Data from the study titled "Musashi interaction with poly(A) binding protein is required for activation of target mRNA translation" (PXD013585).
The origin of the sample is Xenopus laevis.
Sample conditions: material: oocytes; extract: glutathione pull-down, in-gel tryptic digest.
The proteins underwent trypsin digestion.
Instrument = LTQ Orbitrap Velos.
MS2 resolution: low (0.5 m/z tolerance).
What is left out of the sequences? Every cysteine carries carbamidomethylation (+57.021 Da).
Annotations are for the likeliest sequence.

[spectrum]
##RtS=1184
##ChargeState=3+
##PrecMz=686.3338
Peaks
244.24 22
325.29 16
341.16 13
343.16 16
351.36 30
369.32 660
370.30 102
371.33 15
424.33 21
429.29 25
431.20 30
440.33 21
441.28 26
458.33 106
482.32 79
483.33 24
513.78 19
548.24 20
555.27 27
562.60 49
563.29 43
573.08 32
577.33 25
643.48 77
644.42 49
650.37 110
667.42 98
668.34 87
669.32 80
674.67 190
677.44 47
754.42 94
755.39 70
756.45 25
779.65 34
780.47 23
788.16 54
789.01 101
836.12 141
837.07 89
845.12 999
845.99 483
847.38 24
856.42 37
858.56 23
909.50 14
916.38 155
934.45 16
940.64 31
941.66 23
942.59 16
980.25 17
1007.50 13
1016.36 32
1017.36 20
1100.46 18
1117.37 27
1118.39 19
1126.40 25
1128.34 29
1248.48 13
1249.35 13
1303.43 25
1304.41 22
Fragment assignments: 369.32 (y3 +PPR) | 482.32 (y4 +L) | 667.42 (y6 +GQ) | 754.42 (y7 +S) | 940.64 (y8 +W) | 858.56 (y15++) | 441.28 (b5) | 555.27 (b6 +N) | 755.39 (b8 +EA) | 856.42 (b9 +T) | 1016.36 (b10 +C) | 1117.37 (b11 +T) | 845.12 (b16++) | 650.37 (y6-NH3) | 424.33 (b5-NH3) | 836.12 (b16-H2O++) | 370.30 (y3 13C) | 483.33 (y4 13C) | 756.45 (b8 13C) | 941.66 (y8 13C) | 1017.36 (b10 13C) | 1118.39 (b11 13C)
Peptide candidates: {"QAAAVNEATCTWSGQLPPR": "99%"}
Molecular formula: C87H137N27O29S; Precursor mass error: -0.0 ppm; Intensity explained: 55%; Bonds covered: 11 of 18; Measured neutral mass: 2055.980 Da; Residues whose order the peaks leave open: Q1-A4, E7-A8, G14-Q15, P17-R19